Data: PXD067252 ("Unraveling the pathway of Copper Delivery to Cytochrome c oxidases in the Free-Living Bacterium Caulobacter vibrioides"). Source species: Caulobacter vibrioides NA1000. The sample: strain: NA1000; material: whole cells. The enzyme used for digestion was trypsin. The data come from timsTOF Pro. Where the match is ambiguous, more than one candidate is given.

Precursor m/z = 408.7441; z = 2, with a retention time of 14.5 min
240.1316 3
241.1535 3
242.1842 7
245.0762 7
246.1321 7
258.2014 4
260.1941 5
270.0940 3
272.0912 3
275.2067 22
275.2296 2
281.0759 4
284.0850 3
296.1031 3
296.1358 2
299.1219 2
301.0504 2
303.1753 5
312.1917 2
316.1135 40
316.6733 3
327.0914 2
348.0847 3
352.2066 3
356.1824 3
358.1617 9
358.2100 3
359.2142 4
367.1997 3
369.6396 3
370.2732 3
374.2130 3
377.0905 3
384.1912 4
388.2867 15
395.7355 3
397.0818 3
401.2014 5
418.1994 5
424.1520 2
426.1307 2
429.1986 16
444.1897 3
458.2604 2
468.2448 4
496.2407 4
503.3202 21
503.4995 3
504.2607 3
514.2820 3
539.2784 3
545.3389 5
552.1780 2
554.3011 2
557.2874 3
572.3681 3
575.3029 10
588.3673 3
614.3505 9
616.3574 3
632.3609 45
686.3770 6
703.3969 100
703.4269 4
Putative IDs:
1. LAEDLKK	confident, 98%
Modified residues: none; Calculated mass: 815.4753 Da; Precursor error: -2.0 ppm; Explained intensity: 65%; Backbone bonds with an ion: 5 of 6; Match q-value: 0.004; Source protein: Bifunctional uridylyltransferase/uridylyl-removing enzyme (glnD, B8GWX0); Organism: Caulobacter vibrioides; Order taken from the database: none
Assignments: 703.3969 [y6], 632.3609 [y5], 316.1135 [int AED], 275.2067 [y2], 503.3202 [y4], 429.1986 [b4], 388.2867 [y3], 614.3505 [y5-H2O], 358.1617 [int EDL], 242.1842 [int LK], 245.0762 [int ED], 686.3770 [y6-NH3], 401.2014 [a4], 352.2066 [y6^2]